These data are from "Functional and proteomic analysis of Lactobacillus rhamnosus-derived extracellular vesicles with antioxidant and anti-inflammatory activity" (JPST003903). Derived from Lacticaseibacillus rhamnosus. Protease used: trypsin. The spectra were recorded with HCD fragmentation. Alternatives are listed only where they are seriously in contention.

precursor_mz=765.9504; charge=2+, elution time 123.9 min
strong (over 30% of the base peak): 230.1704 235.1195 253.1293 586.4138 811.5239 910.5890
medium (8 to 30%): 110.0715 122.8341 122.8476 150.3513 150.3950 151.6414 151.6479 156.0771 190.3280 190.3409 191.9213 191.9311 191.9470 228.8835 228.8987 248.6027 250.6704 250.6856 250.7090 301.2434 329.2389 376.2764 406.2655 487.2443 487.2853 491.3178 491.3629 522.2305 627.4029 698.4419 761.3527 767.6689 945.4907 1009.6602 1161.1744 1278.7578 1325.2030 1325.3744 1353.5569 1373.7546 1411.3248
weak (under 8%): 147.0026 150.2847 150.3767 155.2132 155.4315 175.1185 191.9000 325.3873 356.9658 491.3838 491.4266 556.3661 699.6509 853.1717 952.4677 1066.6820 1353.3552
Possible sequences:
* [+229.1629]-VAGVAALVVGPDPH | almost certain
Elemental formula: C67[13C]4H116N17[15N]O19
Precursor mass error: +6.1 ppm
Bonds covered: 10 of 13
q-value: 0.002
Neutral mass: 1529.886 Da
Specificity: one end was not made by the enzyme
Order not fixed by the main ion series: A2-V4, P11-D12
What each peak is:
* 110.0715 = immonium H
* 156.0771 = y(1)
* 230.1704 = tag ion
* 235.1195 = y(2)-H2O
* 253.1293 = y(2)
* 301.2434 = a(1)
* 329.2389 = b(1)
* 522.2305 = y(5)
* 556.3661 = b(4)
* 627.4029 = b(5)
* 698.4419 = b(6)
* 811.5239 = b(7)
* 910.5890 = b(8)
* 1009.6602 = b(9)
* 1066.6820 = b(10)
* 1278.7578 = b(12)